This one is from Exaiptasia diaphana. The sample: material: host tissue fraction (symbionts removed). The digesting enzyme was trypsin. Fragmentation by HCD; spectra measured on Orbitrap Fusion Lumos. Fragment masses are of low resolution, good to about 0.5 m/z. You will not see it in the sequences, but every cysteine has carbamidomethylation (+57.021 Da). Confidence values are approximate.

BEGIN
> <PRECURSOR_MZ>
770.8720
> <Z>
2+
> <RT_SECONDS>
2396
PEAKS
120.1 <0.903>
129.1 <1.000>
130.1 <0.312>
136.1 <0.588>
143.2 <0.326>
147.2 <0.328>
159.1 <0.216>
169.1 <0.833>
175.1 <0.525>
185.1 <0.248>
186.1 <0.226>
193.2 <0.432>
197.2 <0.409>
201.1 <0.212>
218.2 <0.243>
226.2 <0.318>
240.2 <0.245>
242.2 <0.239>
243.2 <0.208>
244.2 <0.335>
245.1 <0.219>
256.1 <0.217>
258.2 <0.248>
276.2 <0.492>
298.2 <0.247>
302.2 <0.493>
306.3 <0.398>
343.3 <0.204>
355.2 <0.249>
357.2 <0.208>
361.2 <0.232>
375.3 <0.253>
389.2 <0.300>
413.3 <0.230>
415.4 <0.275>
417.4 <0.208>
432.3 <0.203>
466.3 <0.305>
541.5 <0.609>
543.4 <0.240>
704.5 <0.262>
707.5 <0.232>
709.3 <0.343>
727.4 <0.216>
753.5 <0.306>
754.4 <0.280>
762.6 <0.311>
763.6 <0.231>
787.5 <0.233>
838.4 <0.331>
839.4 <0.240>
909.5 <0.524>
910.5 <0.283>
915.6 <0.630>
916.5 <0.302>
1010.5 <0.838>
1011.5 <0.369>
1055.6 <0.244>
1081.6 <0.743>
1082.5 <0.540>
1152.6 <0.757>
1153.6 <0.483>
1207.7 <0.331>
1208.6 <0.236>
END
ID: AGFLAATAENEGYAR (99%)
Mods: none
Formula: C67H101N19O23
Precursor mass error: -1.5 ppm
Bond coverage: 10 of 14
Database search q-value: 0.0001
Measured neutral mass: 1539.729 Da
Residues the ladder does not order: A1-G2, N10-E11, G12-A14
Assignments:
y1	175.1
y4	466.3
y6	709.3
y7	838.4
y8	909.5
y9	1010.5
y10	1081.6
y10++	541.5
y11	1152.6
b2	129.1
b3	276.2
b4	389.2
b3-H2O	258.2
a4	361.2
a5	432.3
immonium F	120.1
immonium Y	136.1
y8 iso1	910.5
y9 iso1	1011.5
y10 iso1	1082.5
y11 iso1	1153.6